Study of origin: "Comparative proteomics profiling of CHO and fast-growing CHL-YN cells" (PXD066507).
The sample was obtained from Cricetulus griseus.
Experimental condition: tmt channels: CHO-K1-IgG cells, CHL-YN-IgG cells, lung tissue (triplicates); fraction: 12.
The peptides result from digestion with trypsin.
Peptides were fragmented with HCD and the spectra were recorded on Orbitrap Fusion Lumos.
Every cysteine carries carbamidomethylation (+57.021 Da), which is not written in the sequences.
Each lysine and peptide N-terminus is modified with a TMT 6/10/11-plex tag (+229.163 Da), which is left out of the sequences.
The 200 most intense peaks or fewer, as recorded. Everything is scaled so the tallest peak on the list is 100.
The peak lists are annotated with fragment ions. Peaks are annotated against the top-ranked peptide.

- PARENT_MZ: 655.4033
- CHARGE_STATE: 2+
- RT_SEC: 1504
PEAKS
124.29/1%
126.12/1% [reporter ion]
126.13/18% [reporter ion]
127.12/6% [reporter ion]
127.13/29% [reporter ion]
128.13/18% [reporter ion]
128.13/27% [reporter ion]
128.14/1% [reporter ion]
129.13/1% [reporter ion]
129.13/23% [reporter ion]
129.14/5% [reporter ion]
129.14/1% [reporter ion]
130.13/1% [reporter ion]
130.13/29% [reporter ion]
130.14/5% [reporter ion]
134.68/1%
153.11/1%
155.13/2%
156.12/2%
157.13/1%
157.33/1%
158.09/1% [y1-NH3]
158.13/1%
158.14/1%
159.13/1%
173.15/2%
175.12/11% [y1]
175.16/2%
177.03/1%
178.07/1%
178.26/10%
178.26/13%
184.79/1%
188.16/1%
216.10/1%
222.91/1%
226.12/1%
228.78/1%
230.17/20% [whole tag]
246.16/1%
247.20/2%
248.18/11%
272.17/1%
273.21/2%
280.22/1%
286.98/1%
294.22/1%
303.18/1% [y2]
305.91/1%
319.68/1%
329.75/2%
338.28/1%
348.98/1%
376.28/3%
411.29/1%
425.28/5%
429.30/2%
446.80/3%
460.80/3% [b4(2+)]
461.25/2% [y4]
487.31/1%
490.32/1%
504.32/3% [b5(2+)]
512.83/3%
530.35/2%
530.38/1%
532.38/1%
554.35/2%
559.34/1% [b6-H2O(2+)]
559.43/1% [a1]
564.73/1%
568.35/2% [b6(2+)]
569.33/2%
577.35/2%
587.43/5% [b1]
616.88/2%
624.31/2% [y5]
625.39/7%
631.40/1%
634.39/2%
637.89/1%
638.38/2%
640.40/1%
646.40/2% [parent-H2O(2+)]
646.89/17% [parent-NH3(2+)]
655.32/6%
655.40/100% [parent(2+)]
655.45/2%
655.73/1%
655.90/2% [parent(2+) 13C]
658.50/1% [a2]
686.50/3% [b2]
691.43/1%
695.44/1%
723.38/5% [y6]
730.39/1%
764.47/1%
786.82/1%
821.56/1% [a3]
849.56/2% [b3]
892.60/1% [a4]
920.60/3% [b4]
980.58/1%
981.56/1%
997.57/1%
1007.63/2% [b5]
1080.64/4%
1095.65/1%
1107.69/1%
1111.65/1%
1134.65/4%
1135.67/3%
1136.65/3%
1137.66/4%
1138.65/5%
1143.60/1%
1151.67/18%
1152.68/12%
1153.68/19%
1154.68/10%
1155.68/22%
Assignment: KVYASQR [99%]
Mods: only the fixed ones | Monoisotopic mass: 1308.7920 Da | Matched intensity: 59% | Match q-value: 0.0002 | Order not shown by the fragments: none